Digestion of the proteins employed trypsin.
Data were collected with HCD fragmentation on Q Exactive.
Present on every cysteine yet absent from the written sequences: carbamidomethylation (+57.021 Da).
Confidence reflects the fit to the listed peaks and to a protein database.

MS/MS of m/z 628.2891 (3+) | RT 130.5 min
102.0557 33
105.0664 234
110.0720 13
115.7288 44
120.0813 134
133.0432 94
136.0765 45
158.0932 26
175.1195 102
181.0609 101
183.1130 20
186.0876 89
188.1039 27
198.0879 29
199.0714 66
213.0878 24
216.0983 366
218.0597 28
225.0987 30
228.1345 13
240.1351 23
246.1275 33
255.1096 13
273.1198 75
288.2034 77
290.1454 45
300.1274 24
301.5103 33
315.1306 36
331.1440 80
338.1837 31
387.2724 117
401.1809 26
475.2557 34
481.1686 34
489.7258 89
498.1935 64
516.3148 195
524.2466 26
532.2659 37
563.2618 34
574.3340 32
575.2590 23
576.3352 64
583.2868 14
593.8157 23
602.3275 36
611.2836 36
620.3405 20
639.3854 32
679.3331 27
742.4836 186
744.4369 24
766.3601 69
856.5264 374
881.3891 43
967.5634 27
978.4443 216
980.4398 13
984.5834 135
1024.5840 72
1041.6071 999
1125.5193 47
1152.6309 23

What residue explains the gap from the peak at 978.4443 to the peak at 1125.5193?
The two peaks differ by 147.0750; this matches phenylalanine (F), residue mass 147.0684.

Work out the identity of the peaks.
175.12 y1 +R
338.18 y2 +Y
532.27 y4 +GH
679.33 y5 +F
766.36 y6 +S
881.39 y7 +D
978.44 y8 +P
489.73 y8^2+
1125.52 y9 +F
563.26 y9^2+
331.14 b3 +LGC
158.09 y1-NH3
102.06 immonium E
110.07 immonium H
120.08 immonium F
133.04 immonium C(cam)
136.08 immonium Y

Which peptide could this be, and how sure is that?
LGCLNAEFPDSFGHYR
Posterior probability: 99%
Next best: none

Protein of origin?
Alpha-1,6-mannosyl-glycoprotein 2-beta-N-acetylglucosaminyltransferase (MGAT2, A0A8V0ZJD2, Gallus gallus), residues 135 to 150.